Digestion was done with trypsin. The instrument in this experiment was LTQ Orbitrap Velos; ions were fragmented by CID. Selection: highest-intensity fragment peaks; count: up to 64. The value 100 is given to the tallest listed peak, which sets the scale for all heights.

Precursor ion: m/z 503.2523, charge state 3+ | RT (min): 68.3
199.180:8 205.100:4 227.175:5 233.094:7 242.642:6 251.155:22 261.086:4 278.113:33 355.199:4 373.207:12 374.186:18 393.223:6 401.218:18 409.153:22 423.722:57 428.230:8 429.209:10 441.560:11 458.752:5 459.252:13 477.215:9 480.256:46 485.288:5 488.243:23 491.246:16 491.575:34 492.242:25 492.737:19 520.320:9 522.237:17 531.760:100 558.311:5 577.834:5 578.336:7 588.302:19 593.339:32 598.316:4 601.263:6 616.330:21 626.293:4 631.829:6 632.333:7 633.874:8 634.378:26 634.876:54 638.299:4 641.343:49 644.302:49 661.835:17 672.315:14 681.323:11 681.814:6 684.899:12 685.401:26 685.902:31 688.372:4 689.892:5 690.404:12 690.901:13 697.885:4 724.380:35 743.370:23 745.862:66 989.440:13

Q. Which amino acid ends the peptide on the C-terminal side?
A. Lysine (K).

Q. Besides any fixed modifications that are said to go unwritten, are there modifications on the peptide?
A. Nope.

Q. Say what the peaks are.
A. y3 = 373.207, y4²⁺ = 251.155, y5 = 616.330, y6²⁺ = 374.186, y7²⁺ = 423.722, y8²⁺ = 488.243, y9²⁺ = 531.760, y10²⁺ = 588.302, y11²⁺ = 661.835, y11³⁺ = 441.560, b12²⁺ = 681.323, y3-H2O = 355.199, y4-NH3²⁺ = 242.642, y5-H2O = 598.316, b4-H2O = 428.230, b4-NH3 = 429.209, b6-H2O = 644.302, b7-H2O = 743.370, b9-H2O = 989.440, b12-H2O²⁺ = 672.315

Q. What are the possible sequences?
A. QGFLSEVMDKPEK (confidence 99%)